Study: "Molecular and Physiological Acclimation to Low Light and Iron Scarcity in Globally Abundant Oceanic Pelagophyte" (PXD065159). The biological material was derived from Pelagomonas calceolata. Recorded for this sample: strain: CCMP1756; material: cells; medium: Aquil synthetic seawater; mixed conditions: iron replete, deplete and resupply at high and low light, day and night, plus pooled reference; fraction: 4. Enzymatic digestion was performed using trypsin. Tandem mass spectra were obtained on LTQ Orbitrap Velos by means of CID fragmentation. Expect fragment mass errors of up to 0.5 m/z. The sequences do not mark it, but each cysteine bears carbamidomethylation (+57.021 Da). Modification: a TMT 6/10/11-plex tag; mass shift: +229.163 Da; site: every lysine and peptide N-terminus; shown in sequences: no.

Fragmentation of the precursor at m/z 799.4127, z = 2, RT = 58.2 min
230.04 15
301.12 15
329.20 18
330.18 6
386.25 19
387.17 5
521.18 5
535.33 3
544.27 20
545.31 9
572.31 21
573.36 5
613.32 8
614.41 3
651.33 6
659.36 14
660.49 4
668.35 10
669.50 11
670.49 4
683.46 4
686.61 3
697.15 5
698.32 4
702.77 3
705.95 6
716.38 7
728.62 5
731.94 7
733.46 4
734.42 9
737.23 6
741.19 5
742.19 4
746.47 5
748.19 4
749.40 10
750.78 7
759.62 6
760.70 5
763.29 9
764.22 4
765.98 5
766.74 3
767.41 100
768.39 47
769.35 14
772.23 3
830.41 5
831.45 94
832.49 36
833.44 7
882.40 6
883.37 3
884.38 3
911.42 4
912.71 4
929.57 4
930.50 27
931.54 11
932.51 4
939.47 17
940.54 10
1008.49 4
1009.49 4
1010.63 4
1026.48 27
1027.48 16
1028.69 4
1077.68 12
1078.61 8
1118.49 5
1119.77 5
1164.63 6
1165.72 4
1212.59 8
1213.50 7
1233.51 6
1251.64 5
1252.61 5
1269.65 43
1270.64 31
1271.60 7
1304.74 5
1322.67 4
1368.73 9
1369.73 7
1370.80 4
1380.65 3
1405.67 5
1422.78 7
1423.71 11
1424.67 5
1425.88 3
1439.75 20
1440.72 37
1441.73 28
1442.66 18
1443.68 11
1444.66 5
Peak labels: 301.12 (a1), 329.20 (b1), 386.25 (b2), 387.17 (b2 isotope), 521.18 (y5), 544.27 (a3), 572.31 (b3), 573.36 (b3 isotope), 651.33 (y6-NH3), 659.36 (b4), 660.49 (b4 isotope), 668.35 (y6), 716.38 (b5), 749.40 (y7-H2O), 767.41 (y7), 768.39 (y7 isotope), 831.45 (b6), 832.49 (b6 isotope), 882.40 (y8), 883.37 (y8 isotope), 930.50 (b7), 931.54 (b7 isotope), 939.47 (y9), 940.54 (y9 isotope), 1008.49 (y10-H2O), 1009.49 (y10-NH3), 1026.48 (y10), 1027.48 (y10 isotope), 1077.68 (b8), 1078.61 (b8 isotope), 1164.63 (b9), 1165.72 (b9 isotope), 1212.59 (y11), 1213.50 (y11 isotope), 1269.65 (y12), 1270.64 (y12 isotope), 1304.74 (b11-H2O), 1322.67 (b11), 1405.67 (b12-H2O), 1423.71 (b12), 1424.67 (b12 isotope)
Candidate: VGWSGDVFSSATR 99%
Calculated monoisotopic mass: 1596.8099 Da
Precursor mass error: +0.6 ppm
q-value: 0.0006
Protein match: Uncharacterized protein (PCAL00307_LOCUS4213, A0A7S4E4L5)
Protein positions: 121-133
Precursor neutral mass: 1596.811 Da
Order taken from the database: S10-A11